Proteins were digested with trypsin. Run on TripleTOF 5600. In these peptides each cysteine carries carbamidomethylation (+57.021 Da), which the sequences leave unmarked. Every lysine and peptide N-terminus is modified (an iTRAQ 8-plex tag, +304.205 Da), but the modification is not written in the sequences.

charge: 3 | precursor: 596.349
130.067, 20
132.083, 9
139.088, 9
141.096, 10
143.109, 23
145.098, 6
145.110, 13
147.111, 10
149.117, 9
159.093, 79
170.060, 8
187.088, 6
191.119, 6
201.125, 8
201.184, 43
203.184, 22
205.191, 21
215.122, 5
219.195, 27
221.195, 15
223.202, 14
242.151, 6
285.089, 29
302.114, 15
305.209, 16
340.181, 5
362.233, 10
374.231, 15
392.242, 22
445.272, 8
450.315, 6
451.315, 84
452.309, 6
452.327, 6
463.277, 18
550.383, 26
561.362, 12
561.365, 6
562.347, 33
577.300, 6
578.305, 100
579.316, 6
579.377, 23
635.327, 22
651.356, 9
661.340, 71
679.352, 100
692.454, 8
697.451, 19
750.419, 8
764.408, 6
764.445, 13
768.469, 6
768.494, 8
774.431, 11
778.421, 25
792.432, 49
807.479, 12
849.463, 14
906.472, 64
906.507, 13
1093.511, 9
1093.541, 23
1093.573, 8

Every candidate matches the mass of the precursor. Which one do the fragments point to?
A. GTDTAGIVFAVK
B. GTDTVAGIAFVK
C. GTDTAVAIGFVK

Result: B, GTDTVAGIAFVK.

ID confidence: secure
Interpreted peaks:
242.151 int AGI
305.209 cleaved tag
362.233 b1
445.272 b2-H2O
451.315 y1
463.277 b2
550.383 y2
578.305 b3
651.356 a4
661.340 b4-H2O
679.352 b4
697.451 y3
768.494 y4
778.421 b5
849.463 b6
906.472 b7